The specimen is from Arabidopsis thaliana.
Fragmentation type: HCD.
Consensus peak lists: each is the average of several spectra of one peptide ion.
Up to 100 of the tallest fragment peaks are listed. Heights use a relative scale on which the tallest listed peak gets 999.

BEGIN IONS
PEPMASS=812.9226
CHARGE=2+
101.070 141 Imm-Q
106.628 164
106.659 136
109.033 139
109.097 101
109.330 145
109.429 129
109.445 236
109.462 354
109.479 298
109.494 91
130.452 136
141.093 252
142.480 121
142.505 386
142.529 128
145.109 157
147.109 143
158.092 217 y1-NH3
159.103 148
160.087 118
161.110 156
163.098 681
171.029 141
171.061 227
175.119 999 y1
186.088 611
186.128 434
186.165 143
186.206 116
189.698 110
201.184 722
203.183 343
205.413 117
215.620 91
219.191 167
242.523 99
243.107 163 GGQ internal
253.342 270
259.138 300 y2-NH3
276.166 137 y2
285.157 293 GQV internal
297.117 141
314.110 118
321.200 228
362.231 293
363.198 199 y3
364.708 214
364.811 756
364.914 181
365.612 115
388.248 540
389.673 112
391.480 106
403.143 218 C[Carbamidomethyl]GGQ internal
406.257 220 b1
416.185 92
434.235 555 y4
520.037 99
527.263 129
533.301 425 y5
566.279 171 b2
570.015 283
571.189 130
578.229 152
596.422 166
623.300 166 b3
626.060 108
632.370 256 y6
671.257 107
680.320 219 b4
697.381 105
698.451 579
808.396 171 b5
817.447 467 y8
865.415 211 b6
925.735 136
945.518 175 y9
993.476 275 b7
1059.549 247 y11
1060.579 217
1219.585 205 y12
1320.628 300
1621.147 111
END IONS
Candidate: [iTRAQ8plex]-TC[Carbamidomethyl]GGQGQVVASTR
Match confidence: firm
Modified residues: an iTRAQ 8-plex tag on the N-terminus and carbamidomethylation on C2 | Molecular formula: C58[13C]7H113N22[15N]O23S | Monoisotopic mass: 1623.8306 Da | Share of listed intensity explained: 33% | Cleavages seen: 12 of 12